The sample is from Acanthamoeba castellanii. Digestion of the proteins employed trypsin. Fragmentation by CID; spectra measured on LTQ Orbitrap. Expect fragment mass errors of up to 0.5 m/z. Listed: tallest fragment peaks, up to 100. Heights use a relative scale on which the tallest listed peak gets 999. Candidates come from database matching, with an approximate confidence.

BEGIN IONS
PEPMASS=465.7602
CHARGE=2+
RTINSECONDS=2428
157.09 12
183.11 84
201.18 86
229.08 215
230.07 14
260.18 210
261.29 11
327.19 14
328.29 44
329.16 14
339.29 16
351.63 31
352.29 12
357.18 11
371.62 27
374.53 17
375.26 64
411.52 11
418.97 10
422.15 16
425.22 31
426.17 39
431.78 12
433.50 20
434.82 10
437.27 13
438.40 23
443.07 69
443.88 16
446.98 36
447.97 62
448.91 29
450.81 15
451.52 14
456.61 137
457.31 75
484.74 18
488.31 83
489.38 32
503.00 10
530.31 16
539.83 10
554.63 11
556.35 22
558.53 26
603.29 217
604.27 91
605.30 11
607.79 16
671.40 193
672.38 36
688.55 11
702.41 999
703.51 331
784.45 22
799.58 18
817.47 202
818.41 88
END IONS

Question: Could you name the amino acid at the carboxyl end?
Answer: K, lysine.

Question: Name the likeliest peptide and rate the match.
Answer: IDVDIDIK
Probability: 99%

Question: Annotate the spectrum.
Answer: 260.18 is y2 +IK, 375.26 is y3 +D, 488.31 is y4 +I, 603.29 is y5 +D, 702.41 is y6 +V, 351.63 is y6(2+), 817.47 is y7 +D, 229.08 is b2 +ID, 328.29 is b3 +V, 556.35 is b5 +DI, 671.40 is b6 +D, 784.45 is b7 +I, 425.22 is b4-H2O, 426.17 is b4-NH3, 201.18 is a2, 456.61 is prec-H2O(2+), 489.38 is y4 M+1, 604.27 is y5 M+1, 672.38 is b6 M+1, 703.51 is y6 M+1, 818.41 is y7 M+1

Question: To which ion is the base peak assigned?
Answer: Identity of m/z 702.41: y6 - the last 6 residues (VDIDIK), charge 1+.

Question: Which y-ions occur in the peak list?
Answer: y2, y3, y4, y5, y6 and y7.

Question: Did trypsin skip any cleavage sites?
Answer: No missed cleavages.

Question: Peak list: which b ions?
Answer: b2, b3, b5, b6 and b7.